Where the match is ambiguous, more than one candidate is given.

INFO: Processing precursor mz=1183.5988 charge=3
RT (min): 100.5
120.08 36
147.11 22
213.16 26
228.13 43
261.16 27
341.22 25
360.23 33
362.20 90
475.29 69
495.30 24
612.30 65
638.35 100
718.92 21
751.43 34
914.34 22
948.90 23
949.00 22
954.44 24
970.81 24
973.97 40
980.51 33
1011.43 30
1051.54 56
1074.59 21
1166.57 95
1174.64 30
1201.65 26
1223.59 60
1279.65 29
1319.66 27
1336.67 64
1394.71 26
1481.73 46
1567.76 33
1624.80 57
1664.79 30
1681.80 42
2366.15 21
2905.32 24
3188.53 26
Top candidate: LVFYGAGNMAQAIFTGIINSSNLDANDIYLTNK
Certainty: 99%
Chemical formula: C159H246N40O50S
Theoretical neutral mass: 3547.7657 Da
Error: +2.5 ppm
Intensity explained: 61%
Backbone bonds with an ion: 16 of 32
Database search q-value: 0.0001
From protein: Pyrroline-5-carboxylate reductase (proC, Q99TZ0)
Location: 3-35
Measured neutral mass: 3547.775 Da
Residues the ladder does not order: L1-V2, Y4-A12, F14-I18, S20-N22, N26-D27
Ion assignments: 120.08: imm(F), 147.11: y1, 213.16: b2, 228.13: internal IN, 261.16: y2, 341.22: internal IIN, 360.23: b3, 362.20: y3, 475.29: y4, 638.35: y5, 751.43: y6, 980.51: y8, 1051.54: y9, 1166.57: y10, 1223.59: b12, 1279.65: y11, 1336.67: b13, 1567.76: y14, 1664.79: y15-NH3, 1681.80: y15

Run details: The sample was obtained from Staphylococcus aureus. The study asks how host-mediated stress (acidic pH, neutrophils, murine abscesses) and antibiotic treatment promote antibiotic-tolerant persisters in Staphylococcus aureus. Proteomics of insoluble protein fractions was used to link protein aggregation with dormancy and regrowth. Recorded for this sample: extract: insoluble protein fraction, trypsin digest. Digested with trypsin. MS instrument: Q Exactive.